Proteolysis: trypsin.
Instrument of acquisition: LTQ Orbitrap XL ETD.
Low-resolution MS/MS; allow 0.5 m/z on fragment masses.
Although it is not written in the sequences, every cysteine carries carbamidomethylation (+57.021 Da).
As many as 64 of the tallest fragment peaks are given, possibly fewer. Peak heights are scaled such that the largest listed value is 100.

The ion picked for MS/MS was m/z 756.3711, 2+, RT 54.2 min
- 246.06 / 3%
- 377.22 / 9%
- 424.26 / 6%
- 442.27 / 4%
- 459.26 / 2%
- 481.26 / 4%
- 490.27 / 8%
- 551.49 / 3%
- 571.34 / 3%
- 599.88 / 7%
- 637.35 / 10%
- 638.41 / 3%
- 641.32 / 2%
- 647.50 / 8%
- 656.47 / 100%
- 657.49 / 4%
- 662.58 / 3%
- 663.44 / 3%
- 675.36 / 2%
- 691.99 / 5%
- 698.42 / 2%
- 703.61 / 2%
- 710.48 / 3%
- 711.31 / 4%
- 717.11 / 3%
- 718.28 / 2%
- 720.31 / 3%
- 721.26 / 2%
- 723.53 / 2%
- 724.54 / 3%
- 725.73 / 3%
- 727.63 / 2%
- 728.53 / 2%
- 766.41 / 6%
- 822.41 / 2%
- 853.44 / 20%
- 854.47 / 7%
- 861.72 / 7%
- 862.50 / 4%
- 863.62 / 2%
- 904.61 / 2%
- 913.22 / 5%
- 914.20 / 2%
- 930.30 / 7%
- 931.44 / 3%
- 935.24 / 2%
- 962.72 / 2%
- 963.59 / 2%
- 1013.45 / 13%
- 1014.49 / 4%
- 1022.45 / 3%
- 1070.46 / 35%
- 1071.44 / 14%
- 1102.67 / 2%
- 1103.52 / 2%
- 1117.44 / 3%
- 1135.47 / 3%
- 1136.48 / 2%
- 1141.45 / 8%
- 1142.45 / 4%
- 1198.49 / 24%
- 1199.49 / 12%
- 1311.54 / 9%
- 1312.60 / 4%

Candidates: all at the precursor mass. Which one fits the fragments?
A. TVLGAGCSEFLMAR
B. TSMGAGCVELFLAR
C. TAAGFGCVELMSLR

A, peptide TVLGAGCSEFLMAR. How many b and y ions match? 17 for A, 5 for B and 1 for C.

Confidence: 99%
Peak annotations:
  246.06 y2
  377.22 y3
  490.27 y4
  637.35 y5
  766.41 y6
  853.44 y7
  1013.45 y8
  1070.46 y9
  1141.45 y10
  571.34 y10^2
  1198.49 y11
  599.88 y11^2
  1311.54 y12
  656.47 y12^2
  442.27 b5
  1022.45 b10
  1135.47 b11
  424.26 b5-18
  481.26 b6-18
  641.32 b7-18
  1117.44 b11-18
  638.41 y5 iso1
  854.47 y7 iso1
  1014.49 y8 iso1
  1071.44 y9 iso1
  1136.48 b11 iso1
  1142.45 y10 iso1
  1199.49 y11 iso1
  1312.60 y12 iso1